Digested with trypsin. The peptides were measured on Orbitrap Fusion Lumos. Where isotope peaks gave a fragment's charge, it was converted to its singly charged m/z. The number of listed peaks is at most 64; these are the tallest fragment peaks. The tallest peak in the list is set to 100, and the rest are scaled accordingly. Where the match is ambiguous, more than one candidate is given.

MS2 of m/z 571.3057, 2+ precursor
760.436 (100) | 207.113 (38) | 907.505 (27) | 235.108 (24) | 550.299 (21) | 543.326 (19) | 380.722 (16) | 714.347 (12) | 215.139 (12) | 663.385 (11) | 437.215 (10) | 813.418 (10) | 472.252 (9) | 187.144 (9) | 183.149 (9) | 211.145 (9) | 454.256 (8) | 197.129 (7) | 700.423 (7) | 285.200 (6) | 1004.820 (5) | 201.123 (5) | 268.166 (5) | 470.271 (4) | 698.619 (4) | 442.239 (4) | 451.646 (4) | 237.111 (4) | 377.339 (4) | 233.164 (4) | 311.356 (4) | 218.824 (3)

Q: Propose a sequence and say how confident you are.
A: SFFPLIFDR [firm, 99%]

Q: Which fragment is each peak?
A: {"y6": 760.436, "a2": 207.113, "y7": 907.505, "b2": 235.108, "y4": 550.299, "y6 2+": 380.722, "y5": 663.385, "y3": 437.215, "internal PL-CO": 183.149, "internal PL": 211.145, "y7 2+": 454.256}

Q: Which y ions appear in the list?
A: y3, y4, y5, y6 and y7.

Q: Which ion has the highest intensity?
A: That's y6 at m/z 760.436, in other words the last 6 residues (PLIFDR), charge 1+.

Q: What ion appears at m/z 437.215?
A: The peak at m/z 437.215 is y3: the last 3 residues (FDR), charge 1+.